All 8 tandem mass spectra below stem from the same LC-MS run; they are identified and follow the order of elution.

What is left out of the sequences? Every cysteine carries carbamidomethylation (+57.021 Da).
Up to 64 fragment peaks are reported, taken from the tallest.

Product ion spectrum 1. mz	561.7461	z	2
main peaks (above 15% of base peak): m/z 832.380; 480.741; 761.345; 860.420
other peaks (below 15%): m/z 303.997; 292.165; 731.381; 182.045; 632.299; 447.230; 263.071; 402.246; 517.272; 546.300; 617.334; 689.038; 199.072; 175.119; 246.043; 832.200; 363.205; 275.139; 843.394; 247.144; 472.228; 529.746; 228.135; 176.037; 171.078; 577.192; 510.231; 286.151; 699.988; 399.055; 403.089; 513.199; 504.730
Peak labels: 175.119 y1; 199.072 b2-CH4SO; 263.071 b2; 447.230 y4; 529.746 precursor-CH4SO²⁺; 546.300 y5; 577.192 b5; 617.334 y6; 731.381 y7; 843.394 y8-NH3; 860.420 y8
Putative peptide: DM[+15.9949]ENAVNTGR
Estimated confidence: very strong, 99%
Alternatives: nothing close
Formula: C42H71N15O19S
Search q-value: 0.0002
Measured neutral mass: 1121.478 Da
Looks chimeric with: YKAEDDVQR, charge 2, m/z 562.27; its peaks: 292.165 b2; 363.205 b3; 402.246 y3; 517.272 y4; 632.299 y5; 761.345 y6; 832.380 y7

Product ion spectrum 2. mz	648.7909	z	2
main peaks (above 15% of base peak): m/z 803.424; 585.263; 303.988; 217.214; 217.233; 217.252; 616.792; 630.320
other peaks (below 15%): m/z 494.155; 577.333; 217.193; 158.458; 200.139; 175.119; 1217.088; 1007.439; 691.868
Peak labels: 175.119 y1; 494.155 b5; 577.333 y5; 616.792 precursor-CH4SO²⁺; 803.424 y7
Putative peptide: GSSDM[+15.9949]PETITSR
Estimated confidence: strong, 90%
Alternatives: nothing close
Formula: C50H85N15O23S
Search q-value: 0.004
Measured neutral mass: 1295.567 Da

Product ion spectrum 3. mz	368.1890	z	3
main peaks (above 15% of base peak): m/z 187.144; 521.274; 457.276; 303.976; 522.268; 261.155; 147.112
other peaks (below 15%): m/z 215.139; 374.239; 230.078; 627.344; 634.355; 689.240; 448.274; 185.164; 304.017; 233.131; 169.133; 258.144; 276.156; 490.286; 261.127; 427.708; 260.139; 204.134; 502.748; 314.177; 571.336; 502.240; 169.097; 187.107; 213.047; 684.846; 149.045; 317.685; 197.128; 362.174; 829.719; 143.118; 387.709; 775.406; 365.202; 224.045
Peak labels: 147.112 y1; 187.107 a2; 258.144 y2-H2O; 276.156 y2; 314.177 y5²⁺; 387.709 y6²⁺; 490.286 y4; 502.240 y8²⁺; 627.344 y5
Putative peptide: VDNFHTIEK
Estimated confidence: strong, 90%
Alternatives: nothing close
Formula: C49H75N13O16
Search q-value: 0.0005
Measured neutral mass: 1101.545 Da
Looks chimeric with: TIM[+15.9949]IGGK, charge 2, m/z 368.21; its peaks: 204.134 y2; 215.139 b2; 261.155 y3; 362.174 b3; 374.239 y4; 521.274 y5; 634.355 y6

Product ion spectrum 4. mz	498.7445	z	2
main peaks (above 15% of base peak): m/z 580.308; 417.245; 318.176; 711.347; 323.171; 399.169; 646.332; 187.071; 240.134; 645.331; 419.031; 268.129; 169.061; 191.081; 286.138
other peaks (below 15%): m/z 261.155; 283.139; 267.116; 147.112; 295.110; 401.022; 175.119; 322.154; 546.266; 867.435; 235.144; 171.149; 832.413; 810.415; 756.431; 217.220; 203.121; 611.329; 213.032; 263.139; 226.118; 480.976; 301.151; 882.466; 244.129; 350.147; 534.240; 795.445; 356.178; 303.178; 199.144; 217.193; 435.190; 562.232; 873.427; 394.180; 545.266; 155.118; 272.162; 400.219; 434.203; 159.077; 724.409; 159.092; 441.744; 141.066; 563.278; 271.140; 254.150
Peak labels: 147.112 y1; 159.077 a2; 169.061 b2-H2O; 187.071 b2; 235.144 int. YV-CO; 244.129 y2-NH3; 261.155 y2; 263.139 int. YV; 267.116 int. MY-CO; 268.129 b3-H2O; 271.140 int. VGN; 286.138 b3; 295.110 int. MY; 301.151 y3-NH3; 318.176 y3; 356.178 y6²⁺; 394.180 int. VMY; 399.169 b4-H2O; 400.219 y4-NH3; 417.245 y4; 434.203 int. YVGN; 562.232 b5-H2O; 563.278 y5-NH3; 580.308 y5; 711.347 y6; 810.415 y7; 867.435 y8
Putative peptide: EGVMYVGNK
Estimated confidence: very strong, 99%
Alternatives: nothing close
Formula: C43H69N11O14S
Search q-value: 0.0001
Measured neutral mass: 995.474 Da

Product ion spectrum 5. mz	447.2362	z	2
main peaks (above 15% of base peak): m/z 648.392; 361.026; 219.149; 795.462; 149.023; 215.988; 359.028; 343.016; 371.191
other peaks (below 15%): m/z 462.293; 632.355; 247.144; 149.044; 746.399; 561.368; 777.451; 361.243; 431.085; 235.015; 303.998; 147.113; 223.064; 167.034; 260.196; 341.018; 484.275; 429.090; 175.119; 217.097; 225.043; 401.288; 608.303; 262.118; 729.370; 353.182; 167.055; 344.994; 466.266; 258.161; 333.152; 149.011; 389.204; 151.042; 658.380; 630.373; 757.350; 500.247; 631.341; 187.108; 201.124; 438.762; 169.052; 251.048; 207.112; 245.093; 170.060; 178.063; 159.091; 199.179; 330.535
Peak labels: 175.119 y1; 245.093 b2-NH3; 262.118 b2; 333.152 b3; 401.288 y3; 632.355 y5; 729.370 y6-NH3; 746.399 y6
Putative peptide: FNACLLR
Estimated confidence: strong, 90%
Alternatives: nothing close
Formula: C39H64N12O10S
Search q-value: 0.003
Measured neutral mass: 892.458 Da
Looks chimeric with: VFSVTTIK, charge 2, m/z 447.77; its peaks: 147.113 y1; 247.144 b2; 260.196 y2; 361.243 y3; 462.293 y4; 648.392 y6; 795.462 y7

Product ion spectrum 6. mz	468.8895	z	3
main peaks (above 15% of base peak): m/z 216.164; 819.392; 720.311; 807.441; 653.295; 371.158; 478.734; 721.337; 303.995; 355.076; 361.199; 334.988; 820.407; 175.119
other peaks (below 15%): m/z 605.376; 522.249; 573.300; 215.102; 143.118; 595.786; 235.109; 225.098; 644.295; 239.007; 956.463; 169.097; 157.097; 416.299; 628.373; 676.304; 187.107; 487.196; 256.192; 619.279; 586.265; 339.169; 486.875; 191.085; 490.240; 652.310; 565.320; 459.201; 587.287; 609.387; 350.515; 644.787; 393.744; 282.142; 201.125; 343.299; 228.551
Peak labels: 175.119 y1; 187.107 a2; 215.102 b2; 361.199 y2; 478.734 y7²⁺; 487.196 int. DFSH; 490.240 y3; 522.249 y8²⁺; 586.265 b5; 595.786 y9²⁺; 619.279 y4; 644.295 y10-H2O²⁺; 644.787 y10-NH3²⁺; 653.295 y10²⁺; 819.392 y6; 956.463 y7
Putative peptide: VDFSHVTEEWR
Estimated confidence: very strong, 99%
Alternatives: nothing close
Formula: C63H89N17O20
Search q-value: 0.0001
Measured neutral mass: 1403.647 Da

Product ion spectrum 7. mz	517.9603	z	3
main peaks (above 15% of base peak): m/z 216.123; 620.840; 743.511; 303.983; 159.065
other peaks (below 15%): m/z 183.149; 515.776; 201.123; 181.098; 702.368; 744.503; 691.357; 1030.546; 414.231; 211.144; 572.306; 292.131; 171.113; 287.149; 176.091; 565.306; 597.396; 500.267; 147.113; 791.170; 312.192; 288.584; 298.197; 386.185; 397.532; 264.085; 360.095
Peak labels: 171.113 a2; 181.098 b2-H2O; 312.192 b3; 414.231 y11³⁺; 515.776 y9²⁺; 565.306 y4; 572.306 y10²⁺; 620.840 y11²⁺; 702.368 y5; 1030.546 y9
Putative peptide: TPIPLGSLAHQVYR
Estimated confidence: strong, 90%
Alternatives: nothing close
Formula: C71H114N20O19
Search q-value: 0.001
Measured neutral mass: 1550.859 Da

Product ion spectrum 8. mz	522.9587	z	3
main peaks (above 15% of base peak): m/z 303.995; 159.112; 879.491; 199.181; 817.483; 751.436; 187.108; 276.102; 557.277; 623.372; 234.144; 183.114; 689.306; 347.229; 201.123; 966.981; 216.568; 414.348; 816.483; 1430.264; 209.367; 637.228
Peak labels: 159.112 a2; 183.114 int. LS-H2O; 187.108 b2; 201.123 int. LS; 234.144 y2; 276.102 int. GM[+15.9949]A; 347.229 y3; 557.277 b6-H2O; 623.372 y5; 751.436 y7; 879.491 y9
Putative peptide: SVIGM[+15.9949]AIGAGAYILSK
Estimated confidence: strong, 90%
Alternatives: nothing close
Formula: C70H119N17O21S
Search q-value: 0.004
Measured neutral mass: 1565.854 Da

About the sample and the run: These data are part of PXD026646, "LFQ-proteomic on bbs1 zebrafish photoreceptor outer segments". The sample derives from Danio rerio. The sample: material: photoreceptor outer segments (retina); genotype: bbs1 knockout; time: adult, 5 months; extract: sucrose gradient enriched outer segments. The protein sample was treated with trypsin for digestion. MS instrument: Q Exactive HF | fragmentation: HCD.